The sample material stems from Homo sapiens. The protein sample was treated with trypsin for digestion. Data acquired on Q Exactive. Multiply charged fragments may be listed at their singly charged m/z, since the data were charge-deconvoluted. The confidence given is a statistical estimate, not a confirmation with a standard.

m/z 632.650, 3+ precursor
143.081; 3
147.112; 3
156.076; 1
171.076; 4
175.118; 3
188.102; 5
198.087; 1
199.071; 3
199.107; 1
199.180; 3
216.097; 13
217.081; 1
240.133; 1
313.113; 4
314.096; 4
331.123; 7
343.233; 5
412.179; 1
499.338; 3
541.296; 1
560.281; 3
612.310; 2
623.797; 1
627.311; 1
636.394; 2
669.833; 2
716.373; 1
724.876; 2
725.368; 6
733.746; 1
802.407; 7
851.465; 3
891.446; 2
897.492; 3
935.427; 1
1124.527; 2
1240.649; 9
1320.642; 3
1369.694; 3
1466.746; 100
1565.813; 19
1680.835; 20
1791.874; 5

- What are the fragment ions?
  147.112 → y1 +K
343.233 → y3 +PV
499.338 → y4 +R
636.394 → y5 +H
1240.649 → y10
1369.694 → y11 +E
1466.746 → y12 +P
1565.813 → y13 +V
1680.835 → y14 +D
891.446 → y15^2 +T
216.097 → b2 +NT
331.123 → b3 +D
612.310 → y10-17^2
724.876 → y12-18^2
725.368 → y12-17^2
198.087 → b2-18
199.071 → b2-17
313.113 → b3-18
314.096 → b3-17
412.179 → b4-18
188.102 → a2
217.081 → int(TD)

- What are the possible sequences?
  NTDVPESQQNFHRPVK (confidence 99%)

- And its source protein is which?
  PHD finger protein 3 (PHF3, Q92576), residues 531 to 546.